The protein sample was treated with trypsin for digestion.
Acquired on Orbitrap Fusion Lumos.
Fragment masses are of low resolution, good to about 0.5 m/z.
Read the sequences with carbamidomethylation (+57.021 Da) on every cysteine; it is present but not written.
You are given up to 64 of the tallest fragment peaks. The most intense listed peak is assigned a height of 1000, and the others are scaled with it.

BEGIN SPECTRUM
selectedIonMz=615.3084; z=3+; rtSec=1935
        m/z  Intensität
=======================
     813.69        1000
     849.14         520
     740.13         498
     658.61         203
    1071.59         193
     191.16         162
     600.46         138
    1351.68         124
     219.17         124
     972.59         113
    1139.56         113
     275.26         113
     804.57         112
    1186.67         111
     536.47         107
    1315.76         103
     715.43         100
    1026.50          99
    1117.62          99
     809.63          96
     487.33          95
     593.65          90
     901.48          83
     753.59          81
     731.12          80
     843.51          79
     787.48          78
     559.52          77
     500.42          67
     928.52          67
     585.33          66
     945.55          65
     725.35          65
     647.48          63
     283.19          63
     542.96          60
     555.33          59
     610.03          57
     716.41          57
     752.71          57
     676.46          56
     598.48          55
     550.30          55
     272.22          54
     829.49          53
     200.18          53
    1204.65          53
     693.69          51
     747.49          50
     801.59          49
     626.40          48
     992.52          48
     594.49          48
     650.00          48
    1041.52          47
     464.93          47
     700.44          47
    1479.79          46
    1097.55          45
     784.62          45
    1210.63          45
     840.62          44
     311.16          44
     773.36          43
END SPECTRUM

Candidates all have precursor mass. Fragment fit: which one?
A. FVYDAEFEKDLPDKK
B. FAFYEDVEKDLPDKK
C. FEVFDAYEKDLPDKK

B, i.e. FAFYEDVEKDLPDKK.

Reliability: 99%
Peak labels:
* 191.16 = a2
* 219.17 = b2
* 275.26 = y2
* 487.33 = y4
* 536.47 = y9(2+)
* 593.65 = y10(2+)
* 600.46 = y5
* 658.61 = y11(2+)
* 715.43 = y6
* 716.41 = y6+i
* 731.12 = y12-18(2+)
* 740.13 = y12(2+)
* 773.36 = b6
* 804.57 = y13-18(2+)
* 813.69 = y13(2+)
* 843.51 = y7
* 849.14 = y14(2+)
* 972.59 = y8
* 1071.59 = y9
* 1186.67 = y10
* 1315.76 = y11